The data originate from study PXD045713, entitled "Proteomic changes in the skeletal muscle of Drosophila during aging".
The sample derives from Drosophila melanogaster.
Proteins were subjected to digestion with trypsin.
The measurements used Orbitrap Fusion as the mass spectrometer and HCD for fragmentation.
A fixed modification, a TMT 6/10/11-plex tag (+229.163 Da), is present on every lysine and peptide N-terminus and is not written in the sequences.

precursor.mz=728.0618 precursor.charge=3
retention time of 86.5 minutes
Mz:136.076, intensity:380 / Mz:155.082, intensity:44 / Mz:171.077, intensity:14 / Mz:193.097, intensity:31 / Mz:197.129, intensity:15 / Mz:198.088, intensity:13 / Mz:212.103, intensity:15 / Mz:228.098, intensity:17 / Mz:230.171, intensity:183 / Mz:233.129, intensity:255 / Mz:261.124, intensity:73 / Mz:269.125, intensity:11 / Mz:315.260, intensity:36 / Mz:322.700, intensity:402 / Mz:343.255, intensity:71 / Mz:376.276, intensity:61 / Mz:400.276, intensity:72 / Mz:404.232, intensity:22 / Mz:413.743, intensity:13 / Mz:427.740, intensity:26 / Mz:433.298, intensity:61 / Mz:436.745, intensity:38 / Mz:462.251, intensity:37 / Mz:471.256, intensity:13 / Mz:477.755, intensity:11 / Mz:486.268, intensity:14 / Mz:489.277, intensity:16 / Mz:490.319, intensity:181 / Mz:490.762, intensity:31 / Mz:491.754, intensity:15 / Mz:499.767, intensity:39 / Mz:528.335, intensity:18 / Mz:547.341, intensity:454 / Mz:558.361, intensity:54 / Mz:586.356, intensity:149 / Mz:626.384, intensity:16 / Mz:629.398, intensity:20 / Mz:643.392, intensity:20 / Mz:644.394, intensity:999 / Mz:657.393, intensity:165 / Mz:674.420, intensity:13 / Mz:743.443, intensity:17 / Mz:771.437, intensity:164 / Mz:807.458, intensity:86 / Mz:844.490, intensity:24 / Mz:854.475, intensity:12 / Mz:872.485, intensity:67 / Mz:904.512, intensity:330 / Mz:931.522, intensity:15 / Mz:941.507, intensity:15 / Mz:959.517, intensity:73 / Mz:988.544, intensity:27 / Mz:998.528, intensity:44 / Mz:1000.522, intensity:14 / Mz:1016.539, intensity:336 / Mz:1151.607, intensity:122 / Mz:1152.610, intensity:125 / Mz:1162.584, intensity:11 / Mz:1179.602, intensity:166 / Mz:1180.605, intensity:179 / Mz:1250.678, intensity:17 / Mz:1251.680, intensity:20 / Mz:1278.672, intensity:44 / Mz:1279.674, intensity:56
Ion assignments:
* 136.076 = immonium Y
* 155.082 = int PG
* 197.129 = int VP
* 212.103 = int PGG
* 230.171 = cleaved tag
* 233.129 = int PY-CO
* 261.124 = int PY
* 269.125 = int PGGG
* 315.260 = a1
* 322.700 = y5^2
* 343.255 = b1
* 376.276 = y1
* 400.276 = b2
* 404.232 = y6^2
* 433.298 = y2
* 490.319 = y3
* 547.341 = y4
* 558.361 = a3
* 586.356 = b3
* 629.398 = a4
* 644.394 = y5
* 657.393 = b4
* 743.443 = a5
* 771.437 = b5
* 807.458 = y6
* 844.490 = a6
* 854.475 = b6-H2O
* 872.485 = b6
* 904.512 = y7
* 931.522 = a7
* 941.507 = b7-H2O
* 959.517 = b7
* 988.544 = a8
* 998.528 = b8-H2O
* 1016.539 = b8
* 1151.607 = a9
* 1152.610 = a9 iso1
* 1162.584 = b9-NH3
* 1179.602 = b9
* 1180.605 = b9 iso1
* 1250.678 = a10
* 1251.680 = a10 iso1
* 1278.672 = b10
* 1279.674 = b10 iso1
Potential peptides:
  IGWANTSGYVPYPGGGK | 99%
Modified residues: only the fixed ones; Precursor error: +0.5 ppm; Intensity explained: 93%; Cleavages seen: 16 of 16; Measured neutral mass: 2181.164 Da